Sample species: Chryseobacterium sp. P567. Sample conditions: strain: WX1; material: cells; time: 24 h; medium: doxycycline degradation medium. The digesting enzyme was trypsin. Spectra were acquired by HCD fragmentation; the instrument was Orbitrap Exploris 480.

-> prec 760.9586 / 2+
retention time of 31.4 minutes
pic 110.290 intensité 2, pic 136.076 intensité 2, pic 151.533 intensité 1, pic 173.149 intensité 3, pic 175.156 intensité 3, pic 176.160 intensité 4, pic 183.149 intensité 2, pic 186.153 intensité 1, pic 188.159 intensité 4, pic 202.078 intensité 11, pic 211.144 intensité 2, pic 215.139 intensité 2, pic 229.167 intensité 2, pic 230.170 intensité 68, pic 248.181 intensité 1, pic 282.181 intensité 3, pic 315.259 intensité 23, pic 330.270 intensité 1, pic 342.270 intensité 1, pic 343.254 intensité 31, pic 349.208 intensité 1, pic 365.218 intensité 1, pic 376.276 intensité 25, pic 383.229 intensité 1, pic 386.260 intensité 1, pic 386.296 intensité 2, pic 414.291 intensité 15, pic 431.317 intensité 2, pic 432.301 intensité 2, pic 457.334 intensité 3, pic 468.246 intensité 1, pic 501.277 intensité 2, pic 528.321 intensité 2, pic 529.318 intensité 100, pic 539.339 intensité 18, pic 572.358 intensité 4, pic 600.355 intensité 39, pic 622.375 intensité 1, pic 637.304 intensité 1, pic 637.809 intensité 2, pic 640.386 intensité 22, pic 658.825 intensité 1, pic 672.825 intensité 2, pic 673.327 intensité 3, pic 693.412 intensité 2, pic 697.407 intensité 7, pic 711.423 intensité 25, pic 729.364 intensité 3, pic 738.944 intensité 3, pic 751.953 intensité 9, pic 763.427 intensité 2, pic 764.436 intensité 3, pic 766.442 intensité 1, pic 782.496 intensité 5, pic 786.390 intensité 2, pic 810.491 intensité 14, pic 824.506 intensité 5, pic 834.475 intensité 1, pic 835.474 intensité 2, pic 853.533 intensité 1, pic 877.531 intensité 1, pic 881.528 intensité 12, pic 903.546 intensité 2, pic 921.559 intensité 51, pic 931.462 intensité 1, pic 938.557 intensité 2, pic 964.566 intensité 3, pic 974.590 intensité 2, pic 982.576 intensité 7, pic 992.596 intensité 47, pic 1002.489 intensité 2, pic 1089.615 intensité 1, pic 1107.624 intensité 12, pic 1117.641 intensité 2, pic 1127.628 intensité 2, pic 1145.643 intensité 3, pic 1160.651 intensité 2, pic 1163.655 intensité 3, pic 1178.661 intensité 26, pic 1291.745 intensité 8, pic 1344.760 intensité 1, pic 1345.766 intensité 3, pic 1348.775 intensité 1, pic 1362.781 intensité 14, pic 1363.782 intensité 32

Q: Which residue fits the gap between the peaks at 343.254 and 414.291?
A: Difference 71.037, in line with alanine (A) (residue mass 71.037).

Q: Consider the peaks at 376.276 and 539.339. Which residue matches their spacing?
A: The two peaks differ by 163.063; this matches tyrosine (Y), residue mass 163.063.

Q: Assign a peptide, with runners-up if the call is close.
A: {"(tmt)-IADAPIATYK(tmt)": 0.99}

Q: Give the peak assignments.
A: Imm-Y = 136.076; PI-28 internal = 183.149; PI internal = 211.144; intact tag = 230.170; API internal = 282.181; a1 = 315.259; b1 = 343.254; y1 = 376.276; PIAT internal = 383.229; a2 = 386.296; b2 = 414.291; b3 = 529.318; y2 = 539.339; a4 = 572.358; b4 = 600.355; y3-18 = 622.375; y3 = 640.386; y4-18 = 693.412; b5 = 697.407; y4 = 711.423; precursor-18^2 = 751.953; a6 = 782.496; b6 = 810.491; y5 = 824.506; a7 = 853.533; b7 = 881.528; y6-18 = 903.546; y6 = 921.559; b8-18 = 964.566; y7-18 = 974.590; b8 = 982.576; y7 = 992.596; y8-18 = 1089.615; y8 = 1107.624; a9 = 1117.641; b9-18 = 1127.628; b9 = 1145.643; y9-18 = 1160.651; y9 = 1178.661

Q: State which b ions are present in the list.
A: b1, b2, b3, b4, b5, b6, b7, b8 and b9.

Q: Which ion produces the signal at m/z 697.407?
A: The annotation at m/z 697.407 is b5, which stands for the first 5 residues (IADAP), charge 1+.